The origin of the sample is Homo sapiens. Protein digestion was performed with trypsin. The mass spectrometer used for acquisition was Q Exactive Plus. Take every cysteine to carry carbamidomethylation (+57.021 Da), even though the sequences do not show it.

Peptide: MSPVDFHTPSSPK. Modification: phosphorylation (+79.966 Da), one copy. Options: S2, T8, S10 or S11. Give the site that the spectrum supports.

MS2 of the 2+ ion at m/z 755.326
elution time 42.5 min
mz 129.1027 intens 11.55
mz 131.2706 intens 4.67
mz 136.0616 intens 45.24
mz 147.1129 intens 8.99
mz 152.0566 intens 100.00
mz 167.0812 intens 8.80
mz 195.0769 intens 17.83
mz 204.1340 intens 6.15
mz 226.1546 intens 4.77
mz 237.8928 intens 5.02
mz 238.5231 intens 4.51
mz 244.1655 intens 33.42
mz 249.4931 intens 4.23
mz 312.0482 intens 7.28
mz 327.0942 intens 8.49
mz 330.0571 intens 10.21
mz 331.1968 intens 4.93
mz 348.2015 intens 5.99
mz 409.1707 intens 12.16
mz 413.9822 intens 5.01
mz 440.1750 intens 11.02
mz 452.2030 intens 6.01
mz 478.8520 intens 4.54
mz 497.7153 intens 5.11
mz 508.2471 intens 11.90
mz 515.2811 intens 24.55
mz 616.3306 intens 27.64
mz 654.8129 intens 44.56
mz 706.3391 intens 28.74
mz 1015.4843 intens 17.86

S2 is the modified position, so the peptide reads MS[+79.9663]PVDFHTPSSPK. The ions y9++ at 508.2471, y6 at 616.3306 and y9 at 1015.4843 fit S2 and not T8. The fragment evidence, y5 at 515.2811, y6 at 616.3306 and y9 at 1015.4843, agrees with S2 but not with S10. It is S2, and not S11, that fits y5 at 515.2811, y6 at 616.3306 and y9 at 1015.4843.

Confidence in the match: 99%
Peaks accounted for: 129.1027 is y1-H2O; 147.1129 is y1; 226.1546 is y2-H2O; 244.1655 is y2; 331.1968 is y3; 508.2471 is y9++; 515.2811 is y5; 616.3306 is y6; 706.3391 is precursor-H3PO4++; 1015.4843 is y9